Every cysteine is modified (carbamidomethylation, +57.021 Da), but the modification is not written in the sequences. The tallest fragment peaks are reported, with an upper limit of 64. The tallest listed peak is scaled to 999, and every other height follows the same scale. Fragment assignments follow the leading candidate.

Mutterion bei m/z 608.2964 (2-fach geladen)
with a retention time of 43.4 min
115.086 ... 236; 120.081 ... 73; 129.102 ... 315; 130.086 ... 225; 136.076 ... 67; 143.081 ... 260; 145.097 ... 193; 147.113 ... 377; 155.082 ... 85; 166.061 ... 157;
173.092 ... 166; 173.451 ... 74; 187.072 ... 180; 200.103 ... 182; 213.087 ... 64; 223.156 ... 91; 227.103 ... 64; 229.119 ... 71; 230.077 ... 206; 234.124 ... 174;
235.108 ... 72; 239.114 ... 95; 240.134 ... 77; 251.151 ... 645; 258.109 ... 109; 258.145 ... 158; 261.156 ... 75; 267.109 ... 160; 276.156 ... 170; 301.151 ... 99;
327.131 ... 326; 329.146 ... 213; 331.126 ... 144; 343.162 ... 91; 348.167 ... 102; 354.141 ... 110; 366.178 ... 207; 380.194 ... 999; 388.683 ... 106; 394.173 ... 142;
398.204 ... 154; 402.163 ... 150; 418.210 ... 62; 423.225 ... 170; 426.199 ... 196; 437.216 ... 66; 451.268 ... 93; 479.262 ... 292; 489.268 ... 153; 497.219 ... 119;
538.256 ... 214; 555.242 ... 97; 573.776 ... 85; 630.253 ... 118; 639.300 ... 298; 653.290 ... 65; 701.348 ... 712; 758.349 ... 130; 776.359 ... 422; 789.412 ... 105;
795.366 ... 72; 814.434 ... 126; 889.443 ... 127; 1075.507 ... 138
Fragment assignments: y1-H2O (129.102) | y1-NH3 (130.086) | a2 (145.097) | y1 (147.113) | b2-H2O (155.082) | b2 (173.092) | y2-H2O (258.145) | y2 (276.156) | int PDN (327.131) | int DNV (329.146) | int TND (331.126) | int NDL (343.162) | b4 (402.163) | int PDNV (426.199) | y4 (489.268) | int PDNVE (555.242) | y6 (701.348) | y7 (814.434)
Best hit: ATNDLPDNVEK
Reliability: 0.99
PTMs: none; Chemical formula: C50H82N14O21; Mass error: +0.3 ppm; Bonds covered: 6 of 10; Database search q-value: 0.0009; Species: Fusobacterium nucleatum; Measured neutral mass: 1214.578 Da; Specificity: one end was not made by the enzyme; Order not fixed by the main ion series: A1-T2, N3-D4, P6-D7, N8-V9

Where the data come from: The biological source of the sample is Fusobacterium nucleatum subsp. nucleatum ATCC 23726. Experimental condition: strain: ATCC 23726; material: cells; genome: NZ_CP028109.1. The proteins were cleaved with trypsin. The instrument in this experiment was Orbitrap Fusion; ions were fragmented by HCD.